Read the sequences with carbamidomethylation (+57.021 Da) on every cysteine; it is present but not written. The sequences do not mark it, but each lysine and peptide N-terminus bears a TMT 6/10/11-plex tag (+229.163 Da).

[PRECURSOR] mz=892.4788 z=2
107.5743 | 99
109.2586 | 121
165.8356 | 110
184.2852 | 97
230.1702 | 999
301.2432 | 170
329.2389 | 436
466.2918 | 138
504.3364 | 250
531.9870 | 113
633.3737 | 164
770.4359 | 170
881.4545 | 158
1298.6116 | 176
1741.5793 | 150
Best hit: VHTGFDQHEQK
P(correct): 99%
Formula: C73[13C]8H124N20[15N]2O23
Calculated mass: 1782.9419 Da
Precursor mass error: +0.7 ppm
Intensity explained: 74%
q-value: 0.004
Source protein: Serine/threonine-protein kinase PAK 4 (PAK4, O96013)
Protein's organism: Homo sapiens
Observed mass: 1782.943 Da
What each peak is:
* 230.1702 = whole tag
* 329.2389 = b1
* 504.3364 = y2
* 301.2432 = a1
* 770.4359 = y4
* 633.3737 = y3
* 881.4545 = y5-17
* 466.2918 = b2

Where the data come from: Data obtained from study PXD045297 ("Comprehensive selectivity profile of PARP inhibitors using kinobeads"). The sample derives from Homo sapiens. Experimental condition: material: lysate mix of HEK293, K-562, HepG2 cells and placenta; method: kinobeads pull-down, TMT labelled. Proteins were subjected to digestion with trypsin.